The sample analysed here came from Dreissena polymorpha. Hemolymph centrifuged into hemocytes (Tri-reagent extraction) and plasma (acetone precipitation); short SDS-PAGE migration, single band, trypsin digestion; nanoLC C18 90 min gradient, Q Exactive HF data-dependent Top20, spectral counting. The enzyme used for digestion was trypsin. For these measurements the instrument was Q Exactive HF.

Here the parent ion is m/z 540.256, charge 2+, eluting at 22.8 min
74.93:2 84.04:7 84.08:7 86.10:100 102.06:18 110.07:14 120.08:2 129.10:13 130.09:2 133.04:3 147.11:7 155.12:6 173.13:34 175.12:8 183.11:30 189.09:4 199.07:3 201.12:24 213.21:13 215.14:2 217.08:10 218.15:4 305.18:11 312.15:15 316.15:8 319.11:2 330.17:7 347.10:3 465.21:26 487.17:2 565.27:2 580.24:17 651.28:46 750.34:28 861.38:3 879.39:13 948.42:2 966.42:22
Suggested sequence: LSEVADC(cam)SAK
Match confidence: 99%
Modified residues: carbamidomethylation on C7
Calculated monoisotopic mass: 1078.4965 Da
Explained intensity: 90%
Bonds covered: 9 of 9
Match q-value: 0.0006
Protein match: Uncharacterized protein (DPMN_092321, A0A9D4R0W2)
Residues: 73-82
Taxon: Dreissena polymorpha
What each peak is:
74.93 2 ?
84.04 7 immonium E-H2O
84.08 7 immonium K-NH3
86.10 100 immonium L/I
102.06 18 immonium E
110.07 14 ?
120.08 2 ?
129.10 13 y1-H2O
130.09 2 y1-NH3
133.04 3 immonium C(cam)
147.11 7 y1
155.12 6 ?
173.13 34 a2
175.12 8 ?
183.11 30 b2-H2O
189.09 4 int. SE-CO
199.07 3 int. SE-H2O
201.12 24 b2
213.21 13 ?
215.14 2 ?
217.08 10 int. SE
218.15 4 y2
305.18 11 y3
312.15 15 b3-H2O
316.15 8 int. SEV
319.11 2 int. C(cam)SA
330.17 7 b3
347.10 3 int. ADC(cam)
465.21 26 y4
487.17 2 ?
565.27 2 ?
580.24 17 y5
651.28 46 y6
750.34 28 y7
861.38 3 y8-H2O
879.39 13 y8
948.42 2 ?
966.42 22 y9